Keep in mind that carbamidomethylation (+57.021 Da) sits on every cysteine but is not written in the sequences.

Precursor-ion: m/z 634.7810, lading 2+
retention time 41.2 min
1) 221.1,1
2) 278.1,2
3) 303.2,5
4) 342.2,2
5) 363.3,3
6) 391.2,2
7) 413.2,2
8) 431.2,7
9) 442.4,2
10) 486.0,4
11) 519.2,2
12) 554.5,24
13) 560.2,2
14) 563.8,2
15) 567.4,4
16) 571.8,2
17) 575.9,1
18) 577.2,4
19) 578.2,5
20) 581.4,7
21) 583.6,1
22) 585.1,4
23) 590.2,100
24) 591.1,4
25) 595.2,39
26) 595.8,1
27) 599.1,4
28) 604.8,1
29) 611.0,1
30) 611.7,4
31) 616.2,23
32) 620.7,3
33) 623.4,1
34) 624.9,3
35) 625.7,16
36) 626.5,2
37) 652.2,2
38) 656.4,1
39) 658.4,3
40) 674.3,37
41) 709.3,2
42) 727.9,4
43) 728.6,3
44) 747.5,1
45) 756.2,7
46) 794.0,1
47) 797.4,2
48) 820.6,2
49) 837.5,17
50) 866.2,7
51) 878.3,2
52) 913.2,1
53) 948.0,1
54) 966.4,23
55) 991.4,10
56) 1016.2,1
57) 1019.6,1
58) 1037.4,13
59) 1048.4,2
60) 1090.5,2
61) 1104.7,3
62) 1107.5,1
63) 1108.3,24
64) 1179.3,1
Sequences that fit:
#1 GYGPGYGGEGAAAAA - high
Modifications: none | Chemical formula: C55H77N15O20 | Precursor mass error: +0.4 ppm | Backbone bonds with an ion: 9 of 14 | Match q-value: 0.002 | Specificity: one end was not made by the enzyme
Fragment matches:
1) 221.1,1 "unassigned"
2) 278.1,2 "b3+"
3) 303.2,5 "y4+"
4) 342.2,2 "unassigned"
5) 363.3,3 "unassigned"
6) 391.2,2 "unassigned"
7) 413.2,2 "unassigned"
8) 431.2,7 "y6+"
9) 442.4,2 "unassigned"
10) 486.0,4 "unassigned"
11) 519.2,2 "unassigned"
12) 554.5,24 "unassigned"
13) 560.2,2 "unassigned"
14) 563.8,2 "unassigned"
15) 567.4,4 "a6+"
16) 571.8,2 "unassigned"
17) 575.9,1 "unassigned"
18) 577.2,4 "b6-H2O+"
19) 578.2,5 "unassigned"
20) 581.4,7 "unassigned"
21) 583.6,1 "unassigned"
22) 585.1,4 "unassigned"
23) 590.2,100 "unassigned"
24) 591.1,4 "unassigned"
25) 595.2,39 "b6+"
26) 595.8,1 "unassigned"
27) 599.1,4 "unassigned"
28) 604.8,1 "unassigned"
29) 611.0,1 "unassigned"
30) 611.7,4 "unassigned"
31) 616.2,23 "unassigned"
32) 620.7,3 "unassigned"
33) 623.4,1 "unassigned"
34) 624.9,3 "unassigned"
35) 625.7,16 "precursor-H2O++"
36) 626.5,2 "unassigned"
37) 652.2,2 "b7+"
38) 656.4,1 "unassigned"
39) 658.4,3 "unassigned"
40) 674.3,37 "y9+"
41) 709.3,2 "b8+"
42) 727.9,4 "unassigned"
43) 728.6,3 "unassigned"
44) 747.5,1 "unassigned"
45) 756.2,7 "unassigned"
46) 794.0,1 "unassigned"
47) 797.4,2 "unassigned"
48) 820.6,2 "unassigned"
49) 837.5,17 "y10+"
50) 866.2,7 "unassigned"
51) 878.3,2 "b10-NH3+"
52) 913.2,1 "unassigned"
53) 948.0,1 "unassigned"
54) 966.4,23 "b11+"
55) 991.4,10 "y12+"
56) 1016.2,1 "unassigned"
57) 1019.6,1 "unassigned"
58) 1037.4,13 "b12+"
59) 1048.4,2 "unassigned"
60) 1090.5,2 "b13-H2O+"
61) 1104.7,3 "unassigned"
62) 1107.5,1 "unassigned"
63) 1108.3,24 "b13+"
64) 1179.3,1 "unassigned"

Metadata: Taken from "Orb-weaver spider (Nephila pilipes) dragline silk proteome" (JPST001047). The sample was obtained from Nephila pilipes. Dragline silk proteins analysed by LC-MS/MS on an LTQ Orbitrap. The peptides result from digestion with trypsin. Which instrument? LTQ Orbitrap. Low-resolution MS/MS; allow 0.5 m/z on fragment masses.